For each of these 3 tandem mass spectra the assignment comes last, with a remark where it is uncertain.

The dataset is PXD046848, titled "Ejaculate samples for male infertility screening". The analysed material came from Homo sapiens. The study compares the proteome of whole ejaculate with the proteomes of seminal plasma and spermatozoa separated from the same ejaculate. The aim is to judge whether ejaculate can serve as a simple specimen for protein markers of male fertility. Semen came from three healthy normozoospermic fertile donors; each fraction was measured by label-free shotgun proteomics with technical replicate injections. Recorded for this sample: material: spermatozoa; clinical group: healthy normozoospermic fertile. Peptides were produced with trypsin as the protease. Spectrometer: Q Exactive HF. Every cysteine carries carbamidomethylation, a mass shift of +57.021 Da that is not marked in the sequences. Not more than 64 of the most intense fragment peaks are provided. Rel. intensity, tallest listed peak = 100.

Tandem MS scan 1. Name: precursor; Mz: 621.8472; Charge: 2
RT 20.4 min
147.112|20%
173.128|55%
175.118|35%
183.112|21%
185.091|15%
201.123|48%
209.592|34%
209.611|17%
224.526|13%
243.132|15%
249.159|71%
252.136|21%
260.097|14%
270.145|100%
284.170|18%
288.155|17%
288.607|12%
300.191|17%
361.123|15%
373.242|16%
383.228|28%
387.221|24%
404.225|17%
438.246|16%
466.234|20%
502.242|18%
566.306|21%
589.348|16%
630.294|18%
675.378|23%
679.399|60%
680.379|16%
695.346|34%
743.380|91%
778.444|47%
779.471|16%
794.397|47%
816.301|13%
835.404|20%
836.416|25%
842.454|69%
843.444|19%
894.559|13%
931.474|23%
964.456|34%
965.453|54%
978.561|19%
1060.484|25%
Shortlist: {"LSSLVIQM(ox)AHK": 0.99}
Monoisotopic mass: 1241.6802 Da; Matched intensity: 42%; Cleavages seen: 8 of 10; Source protein: A-kinase anchor protein 4 (AKAP4, Q5JQC9); Order not shown by the fragments: L1-S2, M8-A9
Marked peaks: 147.112 -> y_1; 173.128 -> a_2; 183.112 -> b_2-H2O; 201.123 -> b_2; 270.145 -> b_3-H2O; 284.170 -> y_2; 288.155 -> b_3; 300.191 -> internal SLV; 383.228 -> b_4-H2O; 387.221 -> internal SSLV; 438.246 -> y_4-CH4SO; 502.242 -> y_4; 566.306 -> y_5-CH4SO; 630.294 -> y_5; 743.380 -> y_6; 842.454 -> y_7

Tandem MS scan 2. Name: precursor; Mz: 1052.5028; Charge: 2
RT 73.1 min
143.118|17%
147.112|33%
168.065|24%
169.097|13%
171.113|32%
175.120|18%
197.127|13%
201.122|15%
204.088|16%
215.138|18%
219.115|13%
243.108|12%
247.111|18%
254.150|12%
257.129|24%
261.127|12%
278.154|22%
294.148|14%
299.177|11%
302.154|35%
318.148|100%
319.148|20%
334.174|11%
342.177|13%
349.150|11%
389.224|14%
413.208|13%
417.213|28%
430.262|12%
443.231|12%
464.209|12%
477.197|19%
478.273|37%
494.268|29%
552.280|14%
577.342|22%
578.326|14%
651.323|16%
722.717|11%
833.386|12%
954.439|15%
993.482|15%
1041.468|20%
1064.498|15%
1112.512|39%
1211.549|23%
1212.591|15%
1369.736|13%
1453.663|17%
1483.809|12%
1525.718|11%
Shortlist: {"GLM(ox)VYANQVASDMMVSLMK": 0.99}
Monoisotopic mass: 2102.9873 Da; Matched intensity: 54%; Cleavages seen: 11 of 18; Source protein: A-kinase anchor protein 4 (AKAP4, Q5JQC9); Order not shown by the fragments: G1-L2, Y5-A6, N7-V9, D12-M14, S16-L17
Marked peaks: 143.118 -> a_2; 147.112 -> y_1; 171.113 -> b_2; 201.122 -> internal SL; 219.115 -> internal M(ox)V-CO; 243.108 -> internal NQ; 247.111 -> internal M(ox)V; 254.150 -> b_3-CH4SO; 261.127 -> y_2-NH3; 278.154 -> y_2; 318.148 -> b_3; 334.174 -> internal VYA; 342.177 -> internal NQV; 349.150 -> internal YAN; 389.224 -> a_4; 417.213 -> b_4; 478.273 -> y_4; 577.342 -> y_5; 651.323 -> b_6; 954.439 -> y_8; 1041.468 -> y_9; 1112.512 -> y_10; 1453.663 -> y_13

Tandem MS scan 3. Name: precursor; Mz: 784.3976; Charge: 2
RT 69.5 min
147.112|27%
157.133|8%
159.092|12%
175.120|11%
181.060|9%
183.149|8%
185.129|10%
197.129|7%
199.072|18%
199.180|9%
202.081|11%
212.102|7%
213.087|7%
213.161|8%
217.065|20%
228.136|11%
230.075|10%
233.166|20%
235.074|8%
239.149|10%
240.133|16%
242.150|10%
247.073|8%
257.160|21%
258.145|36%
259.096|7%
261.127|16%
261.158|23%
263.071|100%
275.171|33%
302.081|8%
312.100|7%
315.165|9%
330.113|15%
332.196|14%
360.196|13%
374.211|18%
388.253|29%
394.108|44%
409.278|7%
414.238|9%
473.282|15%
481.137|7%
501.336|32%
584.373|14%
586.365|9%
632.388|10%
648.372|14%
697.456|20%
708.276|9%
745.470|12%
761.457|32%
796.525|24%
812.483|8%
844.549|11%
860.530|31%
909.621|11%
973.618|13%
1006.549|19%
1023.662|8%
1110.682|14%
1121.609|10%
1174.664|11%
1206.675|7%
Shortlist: {"M(ox)DMSNIVLM(ox)LIQK": 0.75, "MDM(ox)SNIVLM(ox)LIQK": 0.25}
Source protein: A-kinase anchor protein 4 (AKAP4, Q5JQC9)
Marked peaks, assuming the first: 147.112 -> y_1; 199.072 -> b_2-CH4SO; 202.081 -> internal SN; 213.161 -> internal IV; 235.074 -> a_2; 242.150 -> internal IQ; 247.073 -> internal DM; 257.160 -> y_2-H2O; 258.145 -> y_2-NH3; 261.127 -> internal LM(ox); 263.071 -> b_2; 275.171 -> y_2; 315.165 -> internal SNI; 330.113 -> b_3-CH4SO; 360.196 -> internal VLM(ox); 374.211 -> internal LM(ox)L; 388.253 -> y_3; 394.108 -> b_3; 481.137 -> b_4; 501.336 -> y_4; 584.373 -> y_5-CH4SO; 648.372 -> y_5; 697.456 -> y_6-CH4SO; 708.276 -> b_6; 761.457 -> y_6; 796.525 -> y_7-CH4SO; 860.530 -> y_7; 973.618 -> y_8; 1110.682 -> y_10-CH4SO; 1174.664 -> y_10